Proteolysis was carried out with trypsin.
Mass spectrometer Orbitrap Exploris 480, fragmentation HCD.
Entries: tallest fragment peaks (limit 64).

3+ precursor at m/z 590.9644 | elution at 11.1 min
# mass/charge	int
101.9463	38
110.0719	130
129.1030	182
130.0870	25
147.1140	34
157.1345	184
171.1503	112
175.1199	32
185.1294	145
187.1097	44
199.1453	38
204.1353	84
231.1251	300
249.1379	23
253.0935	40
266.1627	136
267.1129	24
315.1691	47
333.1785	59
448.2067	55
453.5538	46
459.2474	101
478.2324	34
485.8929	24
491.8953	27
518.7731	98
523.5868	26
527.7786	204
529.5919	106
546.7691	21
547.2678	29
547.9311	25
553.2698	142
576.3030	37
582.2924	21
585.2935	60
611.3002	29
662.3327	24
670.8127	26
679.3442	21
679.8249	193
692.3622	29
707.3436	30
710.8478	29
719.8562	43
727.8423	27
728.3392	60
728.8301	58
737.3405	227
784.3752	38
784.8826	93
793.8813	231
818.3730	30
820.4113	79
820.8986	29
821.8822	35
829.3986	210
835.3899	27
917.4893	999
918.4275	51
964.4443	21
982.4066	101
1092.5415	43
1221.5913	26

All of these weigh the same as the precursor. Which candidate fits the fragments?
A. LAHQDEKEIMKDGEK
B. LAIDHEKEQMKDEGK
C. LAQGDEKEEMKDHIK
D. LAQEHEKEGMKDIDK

The answer is B. For the b and y ions, the match counts are 11 for A, 19 for B, 4 for C and 4 for D.

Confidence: 99%
Annotation: 110.07 immonium H; 129.10 y1-H2O+; 130.09 y1-NH3+; 147.11 y1+; 157.13 a2+; 185.13 b2+; 187.11 y2-NH3+; 204.14 y2+; 253.09 int(DH); 315.17 y3-H2O+; 333.18 y3+; 448.21 y4+; 491.90 y12+++; 529.59 y13+++; 546.77 y9++; 553.27 y14+++; 576.30 y5+; 585.29 precursor-NH3+++; 611.30 y10++; 670.81 y11-H2O++; 679.34 b6+; 679.82 y11++; 707.34 y6+; 710.85 b12-H2O++; 719.86 b12++; 728.34 y12-H2O++; 728.83 y12-NH3++; 737.34 y12++; 784.38 b13++; 784.88 y13-H2O++; 793.88 y13++; 818.37 y7-NH3+; 829.40 y14++; 964.44 y8+; 1092.54 y9+; 1221.59 y10+